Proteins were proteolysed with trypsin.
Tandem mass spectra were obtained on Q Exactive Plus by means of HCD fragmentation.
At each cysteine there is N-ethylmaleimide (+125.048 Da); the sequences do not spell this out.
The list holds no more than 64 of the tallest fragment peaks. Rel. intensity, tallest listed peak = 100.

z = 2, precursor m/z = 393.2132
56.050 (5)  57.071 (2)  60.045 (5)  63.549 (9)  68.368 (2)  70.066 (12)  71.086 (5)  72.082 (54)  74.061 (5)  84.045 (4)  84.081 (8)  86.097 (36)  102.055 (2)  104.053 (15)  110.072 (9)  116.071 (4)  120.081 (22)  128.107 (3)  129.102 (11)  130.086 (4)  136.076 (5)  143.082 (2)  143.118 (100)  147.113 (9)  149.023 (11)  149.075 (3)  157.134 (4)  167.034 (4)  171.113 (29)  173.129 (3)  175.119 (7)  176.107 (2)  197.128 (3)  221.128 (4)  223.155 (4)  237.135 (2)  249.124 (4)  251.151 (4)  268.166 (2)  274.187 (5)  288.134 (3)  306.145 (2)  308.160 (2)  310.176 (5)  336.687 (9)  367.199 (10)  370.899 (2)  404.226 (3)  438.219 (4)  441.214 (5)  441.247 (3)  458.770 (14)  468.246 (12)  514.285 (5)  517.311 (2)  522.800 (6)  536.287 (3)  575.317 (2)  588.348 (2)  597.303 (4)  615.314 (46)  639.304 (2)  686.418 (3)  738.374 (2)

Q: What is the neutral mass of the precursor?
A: Mass (neutral) 784.412 Da, computed as (m/z − 1.00728) × 2.

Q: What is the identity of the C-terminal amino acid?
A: The residue is lysine (K).

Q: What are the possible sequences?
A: AVFTGYK
Probability correct: 0.98

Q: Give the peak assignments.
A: 147.113 -> y1 +K, 310.176 -> y2 +Y, 367.199 -> y3 +G, 468.246 -> y4 +T, 615.314 -> y5 +F, 308.160 -> y5++, 171.113 -> b2 +AV, 129.102 -> y1-H2O, 130.086 -> y1-NH3, 597.303 -> y5-H2O, 143.118 -> a2, 221.128 -> internal-FT-CO, 249.124 -> internal-FT, 288.134 -> internal-FTG-H2O, 306.145 -> internal-FTG, 72.082 -> imm V, 74.061 -> imm T, 84.081 -> imm K-NH3, 120.081 -> imm F, 136.076 -> imm Y

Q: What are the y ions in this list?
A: y1, y2, y3, y4 and y5.